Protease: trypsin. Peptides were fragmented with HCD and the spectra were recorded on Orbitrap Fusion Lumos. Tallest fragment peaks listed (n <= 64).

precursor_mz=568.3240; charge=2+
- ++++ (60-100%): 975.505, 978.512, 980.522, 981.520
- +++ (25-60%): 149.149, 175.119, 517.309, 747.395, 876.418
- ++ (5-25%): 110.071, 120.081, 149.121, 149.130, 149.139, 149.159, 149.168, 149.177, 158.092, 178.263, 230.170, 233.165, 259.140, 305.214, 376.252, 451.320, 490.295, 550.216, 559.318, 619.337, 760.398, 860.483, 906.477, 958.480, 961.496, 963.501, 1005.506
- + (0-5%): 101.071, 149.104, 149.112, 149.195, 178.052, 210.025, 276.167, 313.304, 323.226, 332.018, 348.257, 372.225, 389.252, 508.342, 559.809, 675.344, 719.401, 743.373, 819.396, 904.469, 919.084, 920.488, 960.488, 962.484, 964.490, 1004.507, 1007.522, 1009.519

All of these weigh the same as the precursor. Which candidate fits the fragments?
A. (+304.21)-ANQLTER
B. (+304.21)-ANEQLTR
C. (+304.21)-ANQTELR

Candidate B: (+304.21)-ANEQLTR.

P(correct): 99%
Peaks accounted for:
m/z 175.119: y1
m/z 276.167: y2
m/z 389.252: y3
m/z 517.309: y4
m/z 760.398: y6
m/z 376.252: b1
m/z 490.295: b2
m/z 619.337: b3
m/z 747.395: b4
m/z 860.483: b5
m/z 158.092: y1-NH3
m/z 259.140: y2-NH3
m/z 372.225: y3-NH3
m/z 743.373: y6-NH3
m/z 348.257: a1
m/z 719.401: a4
m/z 559.318: parent-H2O^2
m/z 559.809: parent-NH3^2
m/z 101.071: immonium Q
m/z 305.214: cleaved tag